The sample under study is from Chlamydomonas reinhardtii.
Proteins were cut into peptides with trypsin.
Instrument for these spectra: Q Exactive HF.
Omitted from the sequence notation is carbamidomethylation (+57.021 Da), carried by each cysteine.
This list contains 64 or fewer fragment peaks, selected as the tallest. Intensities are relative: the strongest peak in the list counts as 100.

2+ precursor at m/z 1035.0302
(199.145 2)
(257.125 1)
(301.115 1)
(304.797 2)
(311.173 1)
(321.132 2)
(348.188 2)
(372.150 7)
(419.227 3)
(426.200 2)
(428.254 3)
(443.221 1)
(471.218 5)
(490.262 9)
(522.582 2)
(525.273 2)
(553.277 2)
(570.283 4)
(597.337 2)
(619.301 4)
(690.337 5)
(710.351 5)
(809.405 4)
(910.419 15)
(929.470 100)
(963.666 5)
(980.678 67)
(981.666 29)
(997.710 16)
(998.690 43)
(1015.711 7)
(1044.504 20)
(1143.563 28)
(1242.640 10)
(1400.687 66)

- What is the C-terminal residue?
  It is lysine (K).

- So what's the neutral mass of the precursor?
  2068.046 Da, where the mass equals 2 times (m/z − 1.00728).

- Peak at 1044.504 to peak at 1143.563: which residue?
  The difference is 99.059, which corresponds to valine (V), residue mass 99.068.

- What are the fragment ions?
  348.188 -> y4, 419.227 -> y5 +A, 490.262 -> y6 +A, 619.301 -> y7 +E, 690.337 -> y8 +A, 929.470 -> y11 +PAA, 1044.504 -> y12 +D, 1143.563 -> y13 +V, 1242.640 -> y14 +V, 1400.687 -> y16 +GT, 199.145 -> b2 +VV, 570.283 -> b6, 809.405 -> b9-H2O, 257.125 -> internal-AGQ, 301.115 -> internal-GQD, 311.173 -> internal-PAAA, 372.150 -> internal-AGQD

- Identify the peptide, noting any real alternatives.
  VVAGQDVGTVVDPAAAEAAGGSK (99%)